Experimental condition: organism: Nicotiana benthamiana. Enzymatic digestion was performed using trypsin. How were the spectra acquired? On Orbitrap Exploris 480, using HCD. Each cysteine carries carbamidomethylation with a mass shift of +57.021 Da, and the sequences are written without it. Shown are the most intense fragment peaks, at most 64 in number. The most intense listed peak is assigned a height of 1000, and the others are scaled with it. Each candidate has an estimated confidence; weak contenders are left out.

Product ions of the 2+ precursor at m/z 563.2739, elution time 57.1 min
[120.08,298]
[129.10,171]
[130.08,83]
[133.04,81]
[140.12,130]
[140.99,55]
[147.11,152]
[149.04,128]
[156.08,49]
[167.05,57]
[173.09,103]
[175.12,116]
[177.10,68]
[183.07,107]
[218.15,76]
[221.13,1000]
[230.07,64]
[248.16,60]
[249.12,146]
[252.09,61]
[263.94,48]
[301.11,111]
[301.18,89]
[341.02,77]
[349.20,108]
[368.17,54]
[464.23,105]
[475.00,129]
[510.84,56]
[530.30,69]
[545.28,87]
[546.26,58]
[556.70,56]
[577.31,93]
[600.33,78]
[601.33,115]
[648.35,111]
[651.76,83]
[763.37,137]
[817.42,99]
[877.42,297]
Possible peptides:
* TFNDALDTTK (prob. 0.99)
Modified residues: none; Elemental formula: C48H76N12O19; Matched intensity: 58%; Cleavages seen: 8 of 9; Neutral mass: 1124.533 Da; Order not shown by the fragments: T1-F2
Annotated peaks: {"imm F": 120.08, "y1-H2O": 129.10, "y1-NH3": 130.08, "y1": 147.11, "a2": 221.13, "internal ND": 230.07, "y2": 248.16, "b2": 249.12, "internal NDA": 301.11, "y3": 349.20, "y4": 464.23, "y5": 577.31, "y6": 648.35, "y7": 763.37, "y8": 877.42}